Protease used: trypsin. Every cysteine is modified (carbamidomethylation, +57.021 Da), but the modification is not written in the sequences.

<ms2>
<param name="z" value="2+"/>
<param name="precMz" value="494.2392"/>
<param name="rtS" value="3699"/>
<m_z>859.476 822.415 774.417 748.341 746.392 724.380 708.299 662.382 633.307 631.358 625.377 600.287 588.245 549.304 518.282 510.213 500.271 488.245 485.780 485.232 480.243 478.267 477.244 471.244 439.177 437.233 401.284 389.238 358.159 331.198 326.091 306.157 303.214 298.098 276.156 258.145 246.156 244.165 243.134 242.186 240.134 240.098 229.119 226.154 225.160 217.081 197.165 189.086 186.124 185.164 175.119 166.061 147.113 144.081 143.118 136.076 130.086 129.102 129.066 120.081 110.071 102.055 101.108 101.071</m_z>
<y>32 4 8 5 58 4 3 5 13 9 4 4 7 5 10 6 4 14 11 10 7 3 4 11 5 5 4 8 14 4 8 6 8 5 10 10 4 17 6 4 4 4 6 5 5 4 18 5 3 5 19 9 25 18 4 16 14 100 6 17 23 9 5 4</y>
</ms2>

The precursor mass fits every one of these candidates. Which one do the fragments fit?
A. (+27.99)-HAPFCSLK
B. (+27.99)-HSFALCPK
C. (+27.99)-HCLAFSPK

(C)
Matched b and y ions by option: 3 for A, 4 for B and 11 for C.

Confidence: highly likely
Interpreted peaks: 101.108 -> imm. K | 110.071 -> imm. H | 120.081 -> imm. F | 129.102 -> y_1-H2O | 130.086 -> y_1-NH3 | 147.113 -> y_1 | 166.061 -> b_1 | 226.154 -> y_2-H2O | 244.165 -> y_2 | 298.098 -> a_2 | 326.091 -> b_2 | 331.198 -> y_3 | 439.177 -> b_3 | 478.267 -> y_4 | 485.232 -> prec-H2O++ | 510.213 -> b_4 | 549.304 -> y_5 | 662.382 -> y_6 | 822.415 -> y_7